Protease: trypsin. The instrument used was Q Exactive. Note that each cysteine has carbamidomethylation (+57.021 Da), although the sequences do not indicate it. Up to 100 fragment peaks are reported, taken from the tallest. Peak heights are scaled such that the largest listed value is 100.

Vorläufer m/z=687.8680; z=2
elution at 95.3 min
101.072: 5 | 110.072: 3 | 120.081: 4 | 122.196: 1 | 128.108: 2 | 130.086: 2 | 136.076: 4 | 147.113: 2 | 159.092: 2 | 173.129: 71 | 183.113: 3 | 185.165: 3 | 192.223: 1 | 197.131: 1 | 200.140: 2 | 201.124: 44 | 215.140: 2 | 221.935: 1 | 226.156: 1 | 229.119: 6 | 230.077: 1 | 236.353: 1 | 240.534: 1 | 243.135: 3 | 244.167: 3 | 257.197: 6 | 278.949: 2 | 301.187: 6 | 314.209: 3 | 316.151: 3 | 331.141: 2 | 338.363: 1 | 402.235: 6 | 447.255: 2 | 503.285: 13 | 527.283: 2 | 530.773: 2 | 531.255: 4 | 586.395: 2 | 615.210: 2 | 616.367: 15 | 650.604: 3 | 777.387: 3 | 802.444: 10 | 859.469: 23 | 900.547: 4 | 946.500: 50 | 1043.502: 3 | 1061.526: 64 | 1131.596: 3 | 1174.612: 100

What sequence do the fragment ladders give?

Since the precursor at m/z 687.8680 has charge 2+, its neutral mass is 1373.721 Da.

y ions in order from the C-terminus, measured from water plus a proton (19.018):
y1 147.113: +128.095 = K
y2 244.167: +97.054 = P
y3 301.187: +57.020 = G
y4 402.235: +101.048 = T
y5 503.285: +101.050 = T
y6 616.367: +113.082 = L/I
y7 802.444: +186.077 = W
y8 859.469: +57.025 = G
y9 946.500: +87.031 = S
y10 1061.526: +115.026 = D
y11 1174.612: +113.086 = L/I
From the last y ion to the whole peptide (MH+): 200.12 = tentatively L/I + S, or T + V, order unknown

b ions read from the N-terminal end; the starting point is a proton (1.007):
b2 201.124: +200.117 = tentatively L/I + S, or T + V, order unknown
b3 314.209: +113.085 = L/I

Reading, N- to C-terminus: <gap 200.117>LDSGWLTTGPK (unresolved stretches are given as masses). L is written for L/I.

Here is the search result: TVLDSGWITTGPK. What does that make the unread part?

200.117: TV, 200.116 by calculation
The whole peptide comes to 1373.719 Da, against 1373.721 measured.

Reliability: firm
Labelled peaks: 130.086 is y1-NH3, 147.113 is y1, 159.092 is W immonium, 173.129 is a2, 183.113 is b2-H2O, 197.131 is internal IT-H2O, 201.124 is b2, 215.140 is internal IT, 226.156 is y2-H2O, 229.119 is internal LD, 244.167 is y2, 301.187 is y3, 314.209 is b3, 316.151 is internal LDS, 331.141 is internal SGW, 402.235 is y4, 503.285 is y5, 616.367 is y6, 802.444 is y7, 859.469 is y8, 946.500 is y9, 1061.526 is y10, 1174.612 is y11